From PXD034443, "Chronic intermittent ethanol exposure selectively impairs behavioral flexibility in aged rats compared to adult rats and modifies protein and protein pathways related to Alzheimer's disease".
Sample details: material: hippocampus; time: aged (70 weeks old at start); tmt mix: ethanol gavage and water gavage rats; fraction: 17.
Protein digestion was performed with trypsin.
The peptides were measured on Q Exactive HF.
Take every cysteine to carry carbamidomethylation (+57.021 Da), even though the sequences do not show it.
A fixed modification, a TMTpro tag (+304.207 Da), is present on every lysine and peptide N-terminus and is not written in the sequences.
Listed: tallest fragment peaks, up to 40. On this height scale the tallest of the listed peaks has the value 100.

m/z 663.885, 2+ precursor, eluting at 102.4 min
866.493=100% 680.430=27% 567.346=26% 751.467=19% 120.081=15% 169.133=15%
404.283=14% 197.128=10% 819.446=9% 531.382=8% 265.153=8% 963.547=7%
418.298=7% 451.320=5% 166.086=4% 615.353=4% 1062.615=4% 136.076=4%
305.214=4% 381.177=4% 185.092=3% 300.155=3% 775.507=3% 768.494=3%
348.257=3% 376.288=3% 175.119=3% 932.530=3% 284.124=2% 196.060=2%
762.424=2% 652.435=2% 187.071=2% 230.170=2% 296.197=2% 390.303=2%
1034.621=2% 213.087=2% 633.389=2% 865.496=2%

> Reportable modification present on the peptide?
No modifications to list.

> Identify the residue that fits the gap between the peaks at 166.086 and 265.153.
The two peaks differ by 99.067; this matches valine (V), residue mass 99.068.

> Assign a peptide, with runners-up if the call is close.
VYLADPVVF (very strong, 99%)

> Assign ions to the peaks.
b5	866.49
b3	680.43
b2	567.35
b4	751.47
immonium F	120.08
PV-CO internal	169.13
b1	404.28
PV internal	197.13
y2	265.15
b6	963.55
y1	166.09
b7	1062.62
immonium Y	136.08
intact tag	305.21
DP-CO internal	185.09
LAD internal	300.16
a1	376.29
ADP internal	284.12
a3	652.44
AD internal	187.07
PVV internal	296.20
a7	1034.62
DP internal	213.09